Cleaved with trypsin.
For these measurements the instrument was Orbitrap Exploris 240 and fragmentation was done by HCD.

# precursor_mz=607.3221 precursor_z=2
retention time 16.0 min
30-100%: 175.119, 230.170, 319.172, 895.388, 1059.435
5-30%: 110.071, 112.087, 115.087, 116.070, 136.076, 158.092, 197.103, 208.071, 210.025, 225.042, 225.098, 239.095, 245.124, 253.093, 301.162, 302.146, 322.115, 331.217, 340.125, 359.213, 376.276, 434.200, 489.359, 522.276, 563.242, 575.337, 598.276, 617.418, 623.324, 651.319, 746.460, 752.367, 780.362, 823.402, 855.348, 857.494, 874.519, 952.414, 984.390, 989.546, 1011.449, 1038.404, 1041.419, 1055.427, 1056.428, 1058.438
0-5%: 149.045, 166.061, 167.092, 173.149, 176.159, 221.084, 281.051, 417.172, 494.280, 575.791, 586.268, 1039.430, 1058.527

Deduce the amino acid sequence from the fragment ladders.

Given a precursor m/z of 607.3221 and a charge of 2+, the neutral mass equals 1212.630 Da.

We read the y series from the C-terminus, starting from water plus a proton (19.018):
y1 376.276: +357.258 = K(+229.16)
y2 489.359: +113.083 = L/I
y3 617.418: +128.059 = Q
y4 746.460: +129.042 = E
y5 874.519: +128.059 = Q
y6 989.546: +115.027 = D
From: last y ion; to: whole peptide (MH+); difference: 224.09 = possibly H + S

Series: b; read from: N-terminus; start: a proton (1.007):
b2 225.098: +224.091 = possibly H + S
b3 340.125: +115.027 = D

Together the steps give [224.091]DQEQLK[+229.1629], with each open stretch written as its mass. Leu and Ile weigh the same, so both are written L.

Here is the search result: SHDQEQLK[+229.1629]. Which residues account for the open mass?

SH accounts for the 224.091 gap (calc. 224.091).
Calculated mass 1212.630 Da; observed 1212.630 Da.

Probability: 99%
Fragment ions:
* 110.07 = imm. H
* 197.10 = a2
* 225.10 = b2
* 230.17 = intact tag
* 322.12 = b3-H2O
* 340.13 = b3
* 376.28 = y1
* 489.36 = y2
* 617.42 = y3
* 746.46 = y4
* 857.49 = y5-NH3
* 874.52 = y5
* 989.55 = y6